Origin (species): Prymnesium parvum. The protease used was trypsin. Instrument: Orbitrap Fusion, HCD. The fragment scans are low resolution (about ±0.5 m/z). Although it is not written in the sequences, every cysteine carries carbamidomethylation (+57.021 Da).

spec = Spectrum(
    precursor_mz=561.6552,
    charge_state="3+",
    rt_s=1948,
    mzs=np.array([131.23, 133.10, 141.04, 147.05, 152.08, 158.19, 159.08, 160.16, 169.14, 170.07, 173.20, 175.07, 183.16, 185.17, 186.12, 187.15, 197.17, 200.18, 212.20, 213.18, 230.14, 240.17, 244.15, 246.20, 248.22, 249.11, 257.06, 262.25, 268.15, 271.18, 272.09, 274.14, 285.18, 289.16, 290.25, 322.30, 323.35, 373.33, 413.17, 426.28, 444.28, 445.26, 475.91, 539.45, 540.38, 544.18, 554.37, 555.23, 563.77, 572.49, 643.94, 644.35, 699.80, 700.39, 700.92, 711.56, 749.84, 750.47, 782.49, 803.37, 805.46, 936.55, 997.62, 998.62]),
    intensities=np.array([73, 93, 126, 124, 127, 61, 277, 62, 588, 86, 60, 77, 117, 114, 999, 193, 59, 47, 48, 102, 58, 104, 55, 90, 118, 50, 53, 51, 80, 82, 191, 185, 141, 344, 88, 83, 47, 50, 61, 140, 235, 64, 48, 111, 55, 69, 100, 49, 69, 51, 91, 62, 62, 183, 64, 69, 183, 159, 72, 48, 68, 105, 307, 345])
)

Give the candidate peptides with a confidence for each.
GQVLCKPNTIKPVTK
Match confidence: 99%

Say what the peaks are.
186.12 = b2, 169.14 = b2-NH3, 998.62 = b9, 997.62 = y9, 444.28 = y4, 749.84 = y13++, 700.39 = y12++, 285.18 = b3, 426.28 = y4-H2O, 147.05 = y1, 248.22 = y2, 554.37 = y5-H2O or y10-H2O++, 268.15 = b3-NH3, 445.26 = y4 isotope, 158.19 = a2, 230.14 = y2-H2O, 572.49 = y5

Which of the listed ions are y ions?
y1, y2, y4, y5, y9, y12 and y13.

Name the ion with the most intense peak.
The ion at m/z 186.12 is b2, corresponding to the first 2 residues (GQ), charge 1+.

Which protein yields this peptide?
Elongation factor Tu (AB1Y20_009925, A0AB34K1T4), residues 346 to 360.